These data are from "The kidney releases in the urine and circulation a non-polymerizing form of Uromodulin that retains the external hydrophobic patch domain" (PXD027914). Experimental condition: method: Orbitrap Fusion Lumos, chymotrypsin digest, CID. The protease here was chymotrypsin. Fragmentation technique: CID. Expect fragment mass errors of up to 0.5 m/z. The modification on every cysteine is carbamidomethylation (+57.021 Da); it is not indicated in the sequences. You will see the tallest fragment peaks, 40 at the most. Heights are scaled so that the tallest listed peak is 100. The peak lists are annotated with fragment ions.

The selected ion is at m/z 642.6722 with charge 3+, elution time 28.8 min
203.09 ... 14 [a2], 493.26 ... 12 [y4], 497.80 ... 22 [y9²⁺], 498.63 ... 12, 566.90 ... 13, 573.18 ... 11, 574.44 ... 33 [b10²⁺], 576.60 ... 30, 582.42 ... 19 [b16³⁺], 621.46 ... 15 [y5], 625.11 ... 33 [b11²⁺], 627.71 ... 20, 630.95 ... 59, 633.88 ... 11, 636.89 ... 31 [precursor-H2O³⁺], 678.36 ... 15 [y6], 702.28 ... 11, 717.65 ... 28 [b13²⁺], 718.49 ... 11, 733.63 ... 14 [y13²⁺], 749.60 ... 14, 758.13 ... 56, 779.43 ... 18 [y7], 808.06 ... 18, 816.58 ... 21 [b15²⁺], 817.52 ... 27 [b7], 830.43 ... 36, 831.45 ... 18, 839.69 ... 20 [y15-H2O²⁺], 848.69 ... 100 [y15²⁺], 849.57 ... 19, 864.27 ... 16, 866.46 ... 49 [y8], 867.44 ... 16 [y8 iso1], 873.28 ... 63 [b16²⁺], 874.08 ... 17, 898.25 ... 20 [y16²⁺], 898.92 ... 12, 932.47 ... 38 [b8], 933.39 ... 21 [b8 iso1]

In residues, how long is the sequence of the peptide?
A total of 17 residues.

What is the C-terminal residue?
Tyrosine [Y].

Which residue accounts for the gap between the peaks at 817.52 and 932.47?
With a residue mass of 115.03, aspartate (D) matches the gap of 114.95.

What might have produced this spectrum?
MVTERTVDKSTGKPTLY
ID confidence: near certain, 99%

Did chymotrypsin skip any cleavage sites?
1: after L16.

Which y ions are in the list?
y4, y5, y6, y7, y8, y9, y13, y15 and y16.